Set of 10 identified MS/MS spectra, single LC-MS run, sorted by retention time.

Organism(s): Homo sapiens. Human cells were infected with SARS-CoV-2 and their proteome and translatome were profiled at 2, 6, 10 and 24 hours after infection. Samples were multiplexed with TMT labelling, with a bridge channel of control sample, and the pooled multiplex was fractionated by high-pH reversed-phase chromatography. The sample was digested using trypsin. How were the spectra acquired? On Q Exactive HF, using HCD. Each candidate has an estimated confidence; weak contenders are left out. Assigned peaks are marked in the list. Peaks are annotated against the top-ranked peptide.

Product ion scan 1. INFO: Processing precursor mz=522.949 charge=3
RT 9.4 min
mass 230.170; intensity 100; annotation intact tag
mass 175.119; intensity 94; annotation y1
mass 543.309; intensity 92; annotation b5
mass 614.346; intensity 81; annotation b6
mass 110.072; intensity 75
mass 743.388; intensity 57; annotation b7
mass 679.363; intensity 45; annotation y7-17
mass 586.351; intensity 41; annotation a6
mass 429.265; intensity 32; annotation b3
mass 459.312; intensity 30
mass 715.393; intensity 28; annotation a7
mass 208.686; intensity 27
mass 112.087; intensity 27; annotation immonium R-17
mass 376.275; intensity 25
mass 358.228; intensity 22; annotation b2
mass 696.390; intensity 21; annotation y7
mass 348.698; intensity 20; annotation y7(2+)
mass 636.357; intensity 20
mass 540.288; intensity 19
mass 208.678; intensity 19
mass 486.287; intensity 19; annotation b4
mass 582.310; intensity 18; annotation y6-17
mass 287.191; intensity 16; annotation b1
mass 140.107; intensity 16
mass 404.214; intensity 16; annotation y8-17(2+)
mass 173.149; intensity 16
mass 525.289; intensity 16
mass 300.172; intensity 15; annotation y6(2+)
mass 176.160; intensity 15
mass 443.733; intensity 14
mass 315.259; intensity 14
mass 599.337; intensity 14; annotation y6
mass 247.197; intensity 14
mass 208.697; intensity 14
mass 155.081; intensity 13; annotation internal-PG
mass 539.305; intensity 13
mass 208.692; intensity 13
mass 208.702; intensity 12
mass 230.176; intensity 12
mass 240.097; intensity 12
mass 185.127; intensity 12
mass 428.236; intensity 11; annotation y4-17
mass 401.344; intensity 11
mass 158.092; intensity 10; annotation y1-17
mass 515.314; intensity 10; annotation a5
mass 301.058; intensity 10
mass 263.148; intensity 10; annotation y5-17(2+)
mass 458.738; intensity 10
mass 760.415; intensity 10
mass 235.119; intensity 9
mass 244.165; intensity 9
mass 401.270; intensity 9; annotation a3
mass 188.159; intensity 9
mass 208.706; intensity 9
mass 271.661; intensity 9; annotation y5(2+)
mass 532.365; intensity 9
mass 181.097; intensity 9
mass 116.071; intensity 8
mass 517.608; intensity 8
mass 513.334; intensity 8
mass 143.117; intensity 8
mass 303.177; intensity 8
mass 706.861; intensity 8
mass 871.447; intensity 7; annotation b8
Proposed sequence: [+229.1629]-GAAGGAEQPGPGGRR (confidence 0.99)

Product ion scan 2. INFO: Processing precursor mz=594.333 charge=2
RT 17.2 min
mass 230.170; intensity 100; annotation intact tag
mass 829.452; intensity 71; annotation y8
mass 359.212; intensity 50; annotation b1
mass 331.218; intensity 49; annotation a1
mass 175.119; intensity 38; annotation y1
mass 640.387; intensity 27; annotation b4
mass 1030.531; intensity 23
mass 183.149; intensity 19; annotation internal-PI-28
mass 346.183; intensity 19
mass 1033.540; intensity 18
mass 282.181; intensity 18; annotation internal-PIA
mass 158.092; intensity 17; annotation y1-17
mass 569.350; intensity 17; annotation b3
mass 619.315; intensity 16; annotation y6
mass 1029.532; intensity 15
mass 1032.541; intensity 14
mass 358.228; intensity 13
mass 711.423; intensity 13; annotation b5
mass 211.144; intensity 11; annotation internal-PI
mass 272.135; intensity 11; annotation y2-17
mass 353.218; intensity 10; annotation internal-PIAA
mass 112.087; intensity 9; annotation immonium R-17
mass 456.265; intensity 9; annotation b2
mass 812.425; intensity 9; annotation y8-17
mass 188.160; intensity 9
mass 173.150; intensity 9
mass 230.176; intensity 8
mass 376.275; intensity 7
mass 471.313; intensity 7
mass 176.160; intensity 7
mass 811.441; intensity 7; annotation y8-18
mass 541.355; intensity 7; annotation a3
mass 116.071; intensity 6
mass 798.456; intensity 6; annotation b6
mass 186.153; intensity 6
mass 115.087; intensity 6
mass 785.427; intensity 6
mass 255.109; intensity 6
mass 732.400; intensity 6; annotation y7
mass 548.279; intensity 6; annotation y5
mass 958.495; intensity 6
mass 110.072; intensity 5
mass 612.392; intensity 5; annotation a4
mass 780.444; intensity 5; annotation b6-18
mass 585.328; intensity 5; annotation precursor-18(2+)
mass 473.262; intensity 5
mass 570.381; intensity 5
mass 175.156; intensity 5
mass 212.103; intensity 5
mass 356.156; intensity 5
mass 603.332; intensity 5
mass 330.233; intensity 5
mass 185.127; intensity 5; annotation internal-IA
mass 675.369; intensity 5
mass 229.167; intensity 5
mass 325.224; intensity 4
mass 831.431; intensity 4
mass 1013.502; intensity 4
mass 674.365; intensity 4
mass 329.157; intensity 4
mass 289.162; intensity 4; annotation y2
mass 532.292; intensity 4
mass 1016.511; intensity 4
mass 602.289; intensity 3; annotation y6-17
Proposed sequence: [+229.1629]-EPIAASTNR (confidence 0.99)

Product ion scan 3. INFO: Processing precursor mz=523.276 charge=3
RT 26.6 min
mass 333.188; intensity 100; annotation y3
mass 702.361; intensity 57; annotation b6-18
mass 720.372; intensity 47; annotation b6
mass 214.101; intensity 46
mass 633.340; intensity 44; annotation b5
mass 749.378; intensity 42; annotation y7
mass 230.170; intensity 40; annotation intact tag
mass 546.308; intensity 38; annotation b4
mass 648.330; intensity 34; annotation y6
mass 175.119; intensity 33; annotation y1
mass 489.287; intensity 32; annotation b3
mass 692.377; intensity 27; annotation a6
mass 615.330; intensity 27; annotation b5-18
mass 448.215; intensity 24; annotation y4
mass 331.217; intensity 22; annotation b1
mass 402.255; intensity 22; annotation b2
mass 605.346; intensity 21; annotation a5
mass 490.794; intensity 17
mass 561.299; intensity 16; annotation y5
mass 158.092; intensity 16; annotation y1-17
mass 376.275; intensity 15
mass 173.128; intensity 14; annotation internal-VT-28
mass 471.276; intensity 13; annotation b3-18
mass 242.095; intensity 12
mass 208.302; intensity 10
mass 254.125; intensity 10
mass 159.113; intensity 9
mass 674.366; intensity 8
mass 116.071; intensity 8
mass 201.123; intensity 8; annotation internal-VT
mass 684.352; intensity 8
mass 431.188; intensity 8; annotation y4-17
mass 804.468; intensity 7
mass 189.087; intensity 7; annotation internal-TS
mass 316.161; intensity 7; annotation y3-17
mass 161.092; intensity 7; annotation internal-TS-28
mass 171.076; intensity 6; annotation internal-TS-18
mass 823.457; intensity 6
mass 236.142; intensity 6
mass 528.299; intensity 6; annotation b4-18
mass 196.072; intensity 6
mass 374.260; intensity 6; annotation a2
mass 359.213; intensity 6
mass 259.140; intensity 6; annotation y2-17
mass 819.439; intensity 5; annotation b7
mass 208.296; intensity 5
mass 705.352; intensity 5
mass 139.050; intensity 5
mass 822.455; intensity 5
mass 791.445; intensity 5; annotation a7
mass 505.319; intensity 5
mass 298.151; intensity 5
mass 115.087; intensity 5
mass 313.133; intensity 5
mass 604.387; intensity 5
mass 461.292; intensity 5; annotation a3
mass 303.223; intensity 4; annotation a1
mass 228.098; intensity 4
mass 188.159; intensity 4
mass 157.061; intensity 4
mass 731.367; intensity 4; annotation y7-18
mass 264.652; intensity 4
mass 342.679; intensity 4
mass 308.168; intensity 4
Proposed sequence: [+229.1629]-TASGSSVTSLDGTR (confidence 0.99)

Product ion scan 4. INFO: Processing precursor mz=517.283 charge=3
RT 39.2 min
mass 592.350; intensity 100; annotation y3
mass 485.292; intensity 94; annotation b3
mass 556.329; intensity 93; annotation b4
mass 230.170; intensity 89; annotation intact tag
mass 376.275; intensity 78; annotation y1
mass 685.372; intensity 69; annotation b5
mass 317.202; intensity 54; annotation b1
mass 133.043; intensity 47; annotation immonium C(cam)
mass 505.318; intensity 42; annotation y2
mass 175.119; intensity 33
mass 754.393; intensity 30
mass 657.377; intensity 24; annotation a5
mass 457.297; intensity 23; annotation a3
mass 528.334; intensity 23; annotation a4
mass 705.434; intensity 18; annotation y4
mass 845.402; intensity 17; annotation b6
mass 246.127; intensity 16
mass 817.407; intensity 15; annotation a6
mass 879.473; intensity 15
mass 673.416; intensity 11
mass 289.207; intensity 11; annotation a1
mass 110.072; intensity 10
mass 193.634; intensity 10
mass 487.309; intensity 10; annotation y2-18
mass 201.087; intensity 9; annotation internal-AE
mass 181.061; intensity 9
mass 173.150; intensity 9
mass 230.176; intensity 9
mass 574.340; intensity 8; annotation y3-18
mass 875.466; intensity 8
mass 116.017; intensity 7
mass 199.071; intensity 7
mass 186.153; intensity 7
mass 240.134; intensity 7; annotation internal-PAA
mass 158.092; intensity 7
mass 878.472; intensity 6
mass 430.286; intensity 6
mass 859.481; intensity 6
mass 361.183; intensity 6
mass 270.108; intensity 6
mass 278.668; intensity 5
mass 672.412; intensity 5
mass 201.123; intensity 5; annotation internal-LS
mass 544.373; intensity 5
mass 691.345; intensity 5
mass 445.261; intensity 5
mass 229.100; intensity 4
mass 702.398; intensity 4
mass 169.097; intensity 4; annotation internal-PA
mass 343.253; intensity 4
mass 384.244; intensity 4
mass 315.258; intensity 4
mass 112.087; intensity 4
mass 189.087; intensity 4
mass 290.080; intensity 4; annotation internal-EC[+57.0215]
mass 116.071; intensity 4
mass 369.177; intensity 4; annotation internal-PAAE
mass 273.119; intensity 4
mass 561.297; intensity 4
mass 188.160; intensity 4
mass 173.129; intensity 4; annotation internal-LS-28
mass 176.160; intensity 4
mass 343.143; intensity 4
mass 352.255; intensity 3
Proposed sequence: [+229.1629]-SPAAEC[+57.0215]LSEK[+229.1629] (confidence 0.99)

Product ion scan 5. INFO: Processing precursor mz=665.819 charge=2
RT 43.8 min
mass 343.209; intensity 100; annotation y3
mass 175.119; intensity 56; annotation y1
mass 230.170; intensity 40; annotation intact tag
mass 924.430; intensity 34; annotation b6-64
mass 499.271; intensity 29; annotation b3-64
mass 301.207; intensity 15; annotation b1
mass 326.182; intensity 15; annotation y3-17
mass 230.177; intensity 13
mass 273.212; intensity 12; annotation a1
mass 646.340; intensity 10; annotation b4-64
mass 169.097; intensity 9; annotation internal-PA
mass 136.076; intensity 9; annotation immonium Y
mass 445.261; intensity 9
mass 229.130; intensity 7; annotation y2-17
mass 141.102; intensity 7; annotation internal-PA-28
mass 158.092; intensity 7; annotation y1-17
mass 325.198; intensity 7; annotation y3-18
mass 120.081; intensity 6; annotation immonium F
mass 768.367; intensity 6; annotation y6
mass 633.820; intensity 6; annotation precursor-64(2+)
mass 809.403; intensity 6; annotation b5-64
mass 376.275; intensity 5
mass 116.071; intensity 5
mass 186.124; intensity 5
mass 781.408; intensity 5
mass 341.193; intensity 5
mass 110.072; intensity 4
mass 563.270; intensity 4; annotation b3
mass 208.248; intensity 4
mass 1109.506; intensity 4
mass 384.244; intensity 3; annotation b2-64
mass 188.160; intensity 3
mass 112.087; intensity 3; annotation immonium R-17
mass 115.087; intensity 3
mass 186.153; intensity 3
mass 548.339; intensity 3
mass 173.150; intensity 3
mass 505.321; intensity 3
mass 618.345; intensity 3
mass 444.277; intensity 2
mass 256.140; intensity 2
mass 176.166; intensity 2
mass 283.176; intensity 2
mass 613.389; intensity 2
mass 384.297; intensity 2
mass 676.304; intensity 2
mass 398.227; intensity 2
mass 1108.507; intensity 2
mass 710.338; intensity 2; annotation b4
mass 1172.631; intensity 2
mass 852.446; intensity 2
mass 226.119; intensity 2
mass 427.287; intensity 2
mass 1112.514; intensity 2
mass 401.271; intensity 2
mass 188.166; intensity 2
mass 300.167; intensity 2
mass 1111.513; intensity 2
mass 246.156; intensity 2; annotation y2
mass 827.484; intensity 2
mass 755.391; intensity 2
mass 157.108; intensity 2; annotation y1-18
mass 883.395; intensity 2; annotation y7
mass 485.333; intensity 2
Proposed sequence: [+229.1629]-AM[+15.9949]DFYDPAR (confidence 0.99)

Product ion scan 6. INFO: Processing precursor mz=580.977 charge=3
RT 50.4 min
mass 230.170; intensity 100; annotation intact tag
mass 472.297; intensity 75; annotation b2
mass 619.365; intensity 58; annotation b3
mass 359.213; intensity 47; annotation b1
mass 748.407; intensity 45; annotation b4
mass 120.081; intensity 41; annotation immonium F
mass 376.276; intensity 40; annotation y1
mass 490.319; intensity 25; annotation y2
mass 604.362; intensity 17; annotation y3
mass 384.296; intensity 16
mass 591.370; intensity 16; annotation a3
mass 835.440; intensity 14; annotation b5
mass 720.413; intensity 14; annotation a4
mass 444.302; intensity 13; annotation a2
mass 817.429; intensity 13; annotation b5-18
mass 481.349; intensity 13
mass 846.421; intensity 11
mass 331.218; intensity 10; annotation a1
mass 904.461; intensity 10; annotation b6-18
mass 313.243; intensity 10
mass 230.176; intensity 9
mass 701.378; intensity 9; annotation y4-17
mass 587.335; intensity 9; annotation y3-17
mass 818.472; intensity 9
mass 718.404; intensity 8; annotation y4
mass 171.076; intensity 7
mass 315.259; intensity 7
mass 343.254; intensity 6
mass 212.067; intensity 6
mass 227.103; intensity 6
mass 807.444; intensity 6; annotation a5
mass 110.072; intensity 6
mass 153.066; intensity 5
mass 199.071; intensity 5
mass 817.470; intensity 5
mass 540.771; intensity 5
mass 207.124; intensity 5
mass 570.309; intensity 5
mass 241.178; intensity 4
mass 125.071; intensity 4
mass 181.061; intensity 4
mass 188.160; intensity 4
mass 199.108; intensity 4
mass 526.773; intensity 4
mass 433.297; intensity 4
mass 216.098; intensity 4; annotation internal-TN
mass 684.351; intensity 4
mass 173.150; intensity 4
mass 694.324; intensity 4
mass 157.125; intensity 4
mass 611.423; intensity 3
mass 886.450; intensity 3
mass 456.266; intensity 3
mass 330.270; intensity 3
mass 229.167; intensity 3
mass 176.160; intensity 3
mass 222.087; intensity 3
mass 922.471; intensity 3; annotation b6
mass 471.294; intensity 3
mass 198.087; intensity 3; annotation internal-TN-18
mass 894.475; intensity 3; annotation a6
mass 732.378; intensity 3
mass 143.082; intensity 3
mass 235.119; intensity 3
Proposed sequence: [+229.1629]-ELFESSTNNNK[+229.1629] (confidence 0.99)

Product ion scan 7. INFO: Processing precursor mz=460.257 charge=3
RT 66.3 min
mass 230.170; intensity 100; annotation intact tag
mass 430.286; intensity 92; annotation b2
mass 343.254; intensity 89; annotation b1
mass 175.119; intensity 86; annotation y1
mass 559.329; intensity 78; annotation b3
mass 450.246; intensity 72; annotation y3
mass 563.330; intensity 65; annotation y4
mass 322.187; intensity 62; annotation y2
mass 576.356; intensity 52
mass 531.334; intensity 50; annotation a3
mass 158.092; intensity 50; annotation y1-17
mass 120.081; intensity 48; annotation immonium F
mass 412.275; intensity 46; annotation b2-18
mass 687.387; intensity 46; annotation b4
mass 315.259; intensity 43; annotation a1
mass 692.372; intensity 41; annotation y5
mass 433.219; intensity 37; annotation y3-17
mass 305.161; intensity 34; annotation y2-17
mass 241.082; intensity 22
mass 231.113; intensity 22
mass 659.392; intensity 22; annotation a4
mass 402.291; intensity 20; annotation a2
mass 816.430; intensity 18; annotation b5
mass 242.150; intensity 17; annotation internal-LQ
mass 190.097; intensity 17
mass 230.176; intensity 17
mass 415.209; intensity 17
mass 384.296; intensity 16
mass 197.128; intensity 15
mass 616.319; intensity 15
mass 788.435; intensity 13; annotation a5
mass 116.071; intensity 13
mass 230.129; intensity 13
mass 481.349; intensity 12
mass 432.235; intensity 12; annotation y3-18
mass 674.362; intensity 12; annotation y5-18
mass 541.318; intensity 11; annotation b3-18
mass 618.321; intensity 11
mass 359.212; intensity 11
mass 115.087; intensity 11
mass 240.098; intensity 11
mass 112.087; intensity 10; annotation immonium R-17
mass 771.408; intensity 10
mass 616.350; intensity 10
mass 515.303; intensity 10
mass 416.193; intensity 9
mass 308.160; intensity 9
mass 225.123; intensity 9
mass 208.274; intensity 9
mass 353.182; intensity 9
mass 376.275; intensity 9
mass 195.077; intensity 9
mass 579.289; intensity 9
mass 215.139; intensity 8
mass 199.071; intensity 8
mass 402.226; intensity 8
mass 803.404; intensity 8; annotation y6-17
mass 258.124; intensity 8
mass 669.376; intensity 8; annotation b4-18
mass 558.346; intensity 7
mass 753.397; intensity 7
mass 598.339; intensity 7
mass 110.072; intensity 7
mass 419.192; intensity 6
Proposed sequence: [+229.1629]-LSEQELQFR (confidence 0.99)

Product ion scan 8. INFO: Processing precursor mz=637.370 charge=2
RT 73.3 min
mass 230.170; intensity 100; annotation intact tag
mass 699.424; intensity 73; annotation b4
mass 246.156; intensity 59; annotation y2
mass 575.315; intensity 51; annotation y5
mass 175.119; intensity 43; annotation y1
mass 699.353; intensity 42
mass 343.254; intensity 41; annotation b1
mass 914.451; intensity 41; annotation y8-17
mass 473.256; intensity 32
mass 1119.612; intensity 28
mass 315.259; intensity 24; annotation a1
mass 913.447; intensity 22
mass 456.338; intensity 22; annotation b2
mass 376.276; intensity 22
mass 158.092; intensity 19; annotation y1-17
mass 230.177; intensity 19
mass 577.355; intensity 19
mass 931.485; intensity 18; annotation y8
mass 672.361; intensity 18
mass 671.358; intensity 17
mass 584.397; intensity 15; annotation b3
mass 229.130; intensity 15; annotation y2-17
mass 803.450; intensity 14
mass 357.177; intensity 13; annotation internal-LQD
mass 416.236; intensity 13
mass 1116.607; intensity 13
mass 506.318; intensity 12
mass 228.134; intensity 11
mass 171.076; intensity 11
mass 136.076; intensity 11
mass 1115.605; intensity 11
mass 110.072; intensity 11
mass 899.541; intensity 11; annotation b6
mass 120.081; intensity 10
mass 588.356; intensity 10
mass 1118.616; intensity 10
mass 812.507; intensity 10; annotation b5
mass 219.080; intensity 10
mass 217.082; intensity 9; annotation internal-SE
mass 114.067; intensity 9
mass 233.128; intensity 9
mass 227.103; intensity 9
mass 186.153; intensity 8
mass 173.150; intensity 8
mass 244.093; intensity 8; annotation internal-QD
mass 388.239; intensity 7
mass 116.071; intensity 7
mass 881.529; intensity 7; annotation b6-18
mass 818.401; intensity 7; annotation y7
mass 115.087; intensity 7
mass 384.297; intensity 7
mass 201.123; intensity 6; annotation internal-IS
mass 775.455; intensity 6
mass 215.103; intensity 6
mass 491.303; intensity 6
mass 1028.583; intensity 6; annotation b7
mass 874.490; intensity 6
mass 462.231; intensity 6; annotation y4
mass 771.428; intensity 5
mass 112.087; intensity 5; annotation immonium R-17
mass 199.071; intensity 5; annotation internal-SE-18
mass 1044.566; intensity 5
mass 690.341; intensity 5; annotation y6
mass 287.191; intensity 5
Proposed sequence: [+229.1629]-LLQDISEAR (confidence 0.99)

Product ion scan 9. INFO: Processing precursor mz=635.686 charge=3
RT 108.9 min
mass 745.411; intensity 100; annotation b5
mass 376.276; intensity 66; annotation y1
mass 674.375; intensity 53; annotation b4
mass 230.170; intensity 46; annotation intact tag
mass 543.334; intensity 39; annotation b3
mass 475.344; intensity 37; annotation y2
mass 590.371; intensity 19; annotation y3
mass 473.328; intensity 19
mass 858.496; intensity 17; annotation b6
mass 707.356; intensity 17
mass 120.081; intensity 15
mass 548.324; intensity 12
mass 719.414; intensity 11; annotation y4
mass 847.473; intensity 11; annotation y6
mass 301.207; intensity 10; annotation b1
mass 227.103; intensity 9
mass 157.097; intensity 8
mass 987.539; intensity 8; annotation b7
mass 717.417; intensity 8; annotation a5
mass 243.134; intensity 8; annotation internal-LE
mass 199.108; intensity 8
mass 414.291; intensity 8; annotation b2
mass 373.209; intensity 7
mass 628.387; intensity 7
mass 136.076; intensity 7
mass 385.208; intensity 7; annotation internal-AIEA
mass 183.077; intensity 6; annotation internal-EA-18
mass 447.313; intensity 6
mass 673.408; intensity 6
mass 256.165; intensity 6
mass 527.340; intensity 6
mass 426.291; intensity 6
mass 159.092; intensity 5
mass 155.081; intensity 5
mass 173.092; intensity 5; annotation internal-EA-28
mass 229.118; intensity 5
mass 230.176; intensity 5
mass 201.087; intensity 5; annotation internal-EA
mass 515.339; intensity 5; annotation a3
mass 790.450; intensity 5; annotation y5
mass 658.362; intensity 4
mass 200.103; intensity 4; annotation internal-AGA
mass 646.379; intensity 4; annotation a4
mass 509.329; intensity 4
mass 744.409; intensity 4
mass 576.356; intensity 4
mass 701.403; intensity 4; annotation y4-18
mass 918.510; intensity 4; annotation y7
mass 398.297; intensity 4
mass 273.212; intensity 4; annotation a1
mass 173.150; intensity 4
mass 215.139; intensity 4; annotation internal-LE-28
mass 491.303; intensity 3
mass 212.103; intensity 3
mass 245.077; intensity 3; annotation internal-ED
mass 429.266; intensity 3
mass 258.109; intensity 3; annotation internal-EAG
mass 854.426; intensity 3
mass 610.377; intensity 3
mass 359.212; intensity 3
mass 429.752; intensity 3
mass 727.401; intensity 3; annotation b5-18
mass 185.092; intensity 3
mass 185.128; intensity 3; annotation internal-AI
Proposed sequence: [+229.1629]-ALEMAIEAGAEDVK[+229.1629] (confidence 0.99)

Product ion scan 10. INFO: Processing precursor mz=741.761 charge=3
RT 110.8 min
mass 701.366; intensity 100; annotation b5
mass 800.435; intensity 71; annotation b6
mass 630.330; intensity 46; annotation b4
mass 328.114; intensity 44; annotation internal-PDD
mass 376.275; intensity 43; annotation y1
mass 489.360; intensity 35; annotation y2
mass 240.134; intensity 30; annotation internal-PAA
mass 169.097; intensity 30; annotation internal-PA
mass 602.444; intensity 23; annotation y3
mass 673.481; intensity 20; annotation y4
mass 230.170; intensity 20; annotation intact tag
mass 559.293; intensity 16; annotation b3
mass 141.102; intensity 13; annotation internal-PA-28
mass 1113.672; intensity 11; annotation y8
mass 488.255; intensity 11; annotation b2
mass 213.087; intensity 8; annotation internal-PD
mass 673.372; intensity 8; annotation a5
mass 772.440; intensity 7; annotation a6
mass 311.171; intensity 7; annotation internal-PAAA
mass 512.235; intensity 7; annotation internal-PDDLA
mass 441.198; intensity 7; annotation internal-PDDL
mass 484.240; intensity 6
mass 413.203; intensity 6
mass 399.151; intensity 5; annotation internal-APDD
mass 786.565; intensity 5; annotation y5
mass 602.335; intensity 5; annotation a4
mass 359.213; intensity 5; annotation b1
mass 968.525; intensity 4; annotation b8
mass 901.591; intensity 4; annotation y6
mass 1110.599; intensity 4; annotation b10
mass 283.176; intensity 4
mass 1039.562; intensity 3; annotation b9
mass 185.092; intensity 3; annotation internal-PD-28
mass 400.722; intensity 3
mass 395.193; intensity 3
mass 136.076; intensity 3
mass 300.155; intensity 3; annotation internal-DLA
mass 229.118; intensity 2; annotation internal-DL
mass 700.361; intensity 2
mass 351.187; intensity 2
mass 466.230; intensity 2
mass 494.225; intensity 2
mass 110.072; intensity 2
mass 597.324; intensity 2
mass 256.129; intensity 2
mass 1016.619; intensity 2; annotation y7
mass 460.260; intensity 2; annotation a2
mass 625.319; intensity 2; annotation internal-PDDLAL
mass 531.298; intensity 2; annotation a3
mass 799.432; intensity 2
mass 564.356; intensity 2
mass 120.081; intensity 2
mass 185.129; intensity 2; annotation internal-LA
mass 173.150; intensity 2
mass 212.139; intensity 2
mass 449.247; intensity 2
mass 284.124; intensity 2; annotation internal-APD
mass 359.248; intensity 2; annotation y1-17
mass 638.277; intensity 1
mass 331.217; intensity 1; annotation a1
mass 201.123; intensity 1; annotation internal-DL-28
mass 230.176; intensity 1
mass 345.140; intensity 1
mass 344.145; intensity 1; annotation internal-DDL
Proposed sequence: [+229.1629]-EEAAAVPAAAPDDLALLK[+229.1629] (confidence 0.99)